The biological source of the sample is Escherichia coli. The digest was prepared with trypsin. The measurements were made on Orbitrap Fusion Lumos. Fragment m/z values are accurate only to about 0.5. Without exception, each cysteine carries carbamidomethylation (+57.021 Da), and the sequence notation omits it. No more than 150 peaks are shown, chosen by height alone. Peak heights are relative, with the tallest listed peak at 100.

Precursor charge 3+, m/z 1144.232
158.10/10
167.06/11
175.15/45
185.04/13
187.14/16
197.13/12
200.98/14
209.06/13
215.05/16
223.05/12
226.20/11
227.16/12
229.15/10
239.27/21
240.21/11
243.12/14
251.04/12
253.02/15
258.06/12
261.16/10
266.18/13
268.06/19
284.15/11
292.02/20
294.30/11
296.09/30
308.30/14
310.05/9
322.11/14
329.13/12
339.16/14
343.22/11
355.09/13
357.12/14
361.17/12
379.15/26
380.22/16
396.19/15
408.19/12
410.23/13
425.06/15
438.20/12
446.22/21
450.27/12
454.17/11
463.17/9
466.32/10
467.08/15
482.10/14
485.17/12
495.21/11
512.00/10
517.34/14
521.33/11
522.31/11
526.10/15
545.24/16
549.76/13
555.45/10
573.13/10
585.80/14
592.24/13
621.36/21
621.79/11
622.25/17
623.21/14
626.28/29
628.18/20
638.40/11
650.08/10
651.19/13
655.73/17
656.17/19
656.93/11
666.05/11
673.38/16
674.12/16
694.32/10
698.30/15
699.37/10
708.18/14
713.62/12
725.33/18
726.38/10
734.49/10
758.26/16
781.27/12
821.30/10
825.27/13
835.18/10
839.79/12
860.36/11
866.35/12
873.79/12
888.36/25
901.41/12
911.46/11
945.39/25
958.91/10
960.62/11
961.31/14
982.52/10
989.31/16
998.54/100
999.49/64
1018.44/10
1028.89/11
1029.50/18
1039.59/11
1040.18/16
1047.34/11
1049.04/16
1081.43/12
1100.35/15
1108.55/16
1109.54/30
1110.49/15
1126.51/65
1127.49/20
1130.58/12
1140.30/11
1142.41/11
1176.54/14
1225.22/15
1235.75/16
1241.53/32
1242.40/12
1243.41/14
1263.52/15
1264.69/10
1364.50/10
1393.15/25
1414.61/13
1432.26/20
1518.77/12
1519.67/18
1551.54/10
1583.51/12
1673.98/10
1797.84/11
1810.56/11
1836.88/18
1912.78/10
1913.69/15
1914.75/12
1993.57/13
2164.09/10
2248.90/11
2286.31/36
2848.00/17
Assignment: [Gln->pyro-Glu]-QRQVMVYTHDSIGLGEDGPTHQPVEQVASLR (99%)
Modified residues: cyclisation to pyroglutamate on the N-terminus
Elemental formula: C147H232N44O49S
Protein's organism: Escherichia coli
Precursor neutral mass: 3429.674 Da
Peak assignments: 158.10 = y1-NH3, 175.15 = y1, 251.04 = b2-NH3, 268.06 = b2, 379.15 = b3-NH3, 396.19 = b3, 446.22 = y4, 495.21 = b4, 545.24 = y5, 621.36 = b10^2, 626.28 = b5, 673.38 = y6, 725.33 = b6, 726.38 = b6 isotope, 835.18 = b15^2, 860.36 = a7, 888.36 = b7, 901.41 = y8, 998.54 = y9, 999.49 = y9 isotope, 1108.55 = y10-H2O or b9-H2O, 1109.54 = y10-NH3 or b9-NH3, 1126.51 = b9 or y10, 1241.53 = b10, 1242.40 = b10 isotope, 1518.77 = y14, 1519.67 = b28-H2O^2, 1797.84 = b16, 1912.78 = b17